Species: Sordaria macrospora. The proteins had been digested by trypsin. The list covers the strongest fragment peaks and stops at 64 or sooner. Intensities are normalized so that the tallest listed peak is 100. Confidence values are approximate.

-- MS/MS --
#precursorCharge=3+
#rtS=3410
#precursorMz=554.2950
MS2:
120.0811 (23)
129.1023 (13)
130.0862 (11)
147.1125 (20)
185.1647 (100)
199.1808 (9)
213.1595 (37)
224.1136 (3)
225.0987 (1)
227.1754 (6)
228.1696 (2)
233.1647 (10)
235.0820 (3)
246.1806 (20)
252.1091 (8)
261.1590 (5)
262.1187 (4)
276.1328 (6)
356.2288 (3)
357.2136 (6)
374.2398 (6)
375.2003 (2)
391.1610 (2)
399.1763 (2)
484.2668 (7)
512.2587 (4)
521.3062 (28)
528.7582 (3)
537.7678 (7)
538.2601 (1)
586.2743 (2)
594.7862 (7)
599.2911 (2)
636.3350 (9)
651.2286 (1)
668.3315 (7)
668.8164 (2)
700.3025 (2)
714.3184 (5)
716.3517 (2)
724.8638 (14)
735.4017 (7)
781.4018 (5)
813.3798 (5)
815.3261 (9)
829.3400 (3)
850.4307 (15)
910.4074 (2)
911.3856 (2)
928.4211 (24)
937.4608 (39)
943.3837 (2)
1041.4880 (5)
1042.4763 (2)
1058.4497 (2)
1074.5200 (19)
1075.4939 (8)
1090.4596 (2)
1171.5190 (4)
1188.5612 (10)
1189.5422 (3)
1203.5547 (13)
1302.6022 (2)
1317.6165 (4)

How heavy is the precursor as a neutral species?
Taking the proton mass 1.00728 off the m/z and then multiplying by 3 gives 1659.863 Da.

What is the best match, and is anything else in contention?
VLLFNHSDVDFQVK [0.99]

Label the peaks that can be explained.
120.0811 = imm F; 129.1023 = y1-H2O; 130.0862 = y1-NH3; 147.1125 = y1; 185.1647 = a2; 199.1808 = internal-LL-CO; 213.1595 = b2; 224.1136 = internal-NH-CO; 225.0987 = internal-HS; 227.1754 = internal-LL; 228.1696 = y2-H2O; 246.1806 = y2; 252.1091 = internal-NH; 261.1590 = y4²⁺; 262.1187 = internal-FN; 276.1328 = internal-FQ; 356.2288 = y3-H2O; 357.2136 = y3-NH3; 374.2398 = y3; 375.2003 = internal-LFN; 391.1610 = internal-DFQ; 399.1763 = internal-FNH; 512.2587 = internal-LFNH; 521.3062 = y4; 528.7582 = y9-H2O²⁺; 537.7678 = y9²⁺; 586.2743 = y10-NH3²⁺; 594.7862 = y10²⁺; 636.3350 = y5; 716.3517 = y12-NH3²⁺; 724.8638 = y12²⁺; 735.4017 = y6; 781.4018 = y13²⁺; 850.4307 = y7; 937.4608 = y8; 1074.5200 = y9; 1188.5612 = y10; 1317.6165 = y11-H2O

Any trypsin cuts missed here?
The peptide contains none.